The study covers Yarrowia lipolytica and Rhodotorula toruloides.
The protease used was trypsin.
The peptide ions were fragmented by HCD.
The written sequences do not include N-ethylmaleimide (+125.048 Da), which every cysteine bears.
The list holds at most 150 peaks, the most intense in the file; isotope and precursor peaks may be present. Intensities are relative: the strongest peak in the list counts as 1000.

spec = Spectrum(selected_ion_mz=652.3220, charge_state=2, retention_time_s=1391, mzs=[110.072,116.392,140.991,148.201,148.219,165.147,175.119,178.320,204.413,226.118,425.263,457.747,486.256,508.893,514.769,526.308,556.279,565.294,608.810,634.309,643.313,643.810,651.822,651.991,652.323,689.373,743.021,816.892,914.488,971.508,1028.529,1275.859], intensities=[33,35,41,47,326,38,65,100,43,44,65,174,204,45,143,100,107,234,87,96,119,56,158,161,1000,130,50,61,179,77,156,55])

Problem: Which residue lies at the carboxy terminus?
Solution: Arginine, i.e. R.

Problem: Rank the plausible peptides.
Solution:
- SSTGGPQYTHLR (0.99)

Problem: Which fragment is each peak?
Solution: 110.072 [immonium H], 175.119 [y1], 226.118 [internal-PQ], 425.263 [y3], 457.747 [y7^2], 486.256 [y8^2], 514.769 [y9^2], 526.308 [y4], 565.294 [y10^2], 608.810 [y11^2], 643.313 [p-H2O^2], 643.810 [p-H2O^2 13C], 652.323 [p^2], 689.373 [y5], 914.488 [y7], 971.508 [y8], 1028.529 [y9]

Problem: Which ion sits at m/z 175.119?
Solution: m/z 175.119 represents y1, namely the last residue (R), charge 1+.

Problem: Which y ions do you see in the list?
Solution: y1, y3, y4, y5, y7, y8, y9, y10 and y11.